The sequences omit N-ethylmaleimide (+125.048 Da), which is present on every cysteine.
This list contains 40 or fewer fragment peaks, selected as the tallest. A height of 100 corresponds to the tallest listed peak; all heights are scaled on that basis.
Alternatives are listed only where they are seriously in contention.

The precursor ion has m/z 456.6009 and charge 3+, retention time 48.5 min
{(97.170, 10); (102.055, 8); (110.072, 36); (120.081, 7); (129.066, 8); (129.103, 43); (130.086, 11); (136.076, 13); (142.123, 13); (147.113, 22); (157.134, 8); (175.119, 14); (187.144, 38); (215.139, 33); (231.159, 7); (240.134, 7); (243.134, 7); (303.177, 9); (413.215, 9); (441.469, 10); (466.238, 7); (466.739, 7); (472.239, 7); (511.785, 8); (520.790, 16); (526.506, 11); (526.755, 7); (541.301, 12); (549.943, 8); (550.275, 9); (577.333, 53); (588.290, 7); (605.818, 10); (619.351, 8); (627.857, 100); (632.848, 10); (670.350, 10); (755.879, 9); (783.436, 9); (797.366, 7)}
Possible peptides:
#1 ITIEKLEKHEK 0.99
Mods: none; Elemental formula: C61H106N16O19; Mass error: -0.8 ppm; Bond coverage: 7 of 10; Protein: BcDNA.GH08312 (Sap-r, Q9Y125); Location: 386-396; Taxon: Drosophila melanogaster; Neutral mass: 1366.781 Da
Assignments: 102.06 is Imm-E | 110.07 is Imm-H | 129.10 is y1-H2O | 130.09 is y1-NH3 | 147.11 is y1 | 187.14 is a2 | 215.14 is b2 | 243.13 is int IE | 413.22 is y3 | 511.79 is y8-H2O 2+ | 520.79 is y8 2+ | 577.33 is y9 2+ | 627.86 is y10 2+ | 670.35 is y5 | 783.44 is y6

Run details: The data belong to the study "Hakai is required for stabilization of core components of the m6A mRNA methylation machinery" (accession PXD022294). The sample is from Drosophila melanogaster. Experimental condition: strain: S2R+; material: cells; genotype: control knockdown (lacZ dsRNA). The peptides result from digestion with trypsin. Which instrument and fragmentation? Q Exactive Plus and HCD.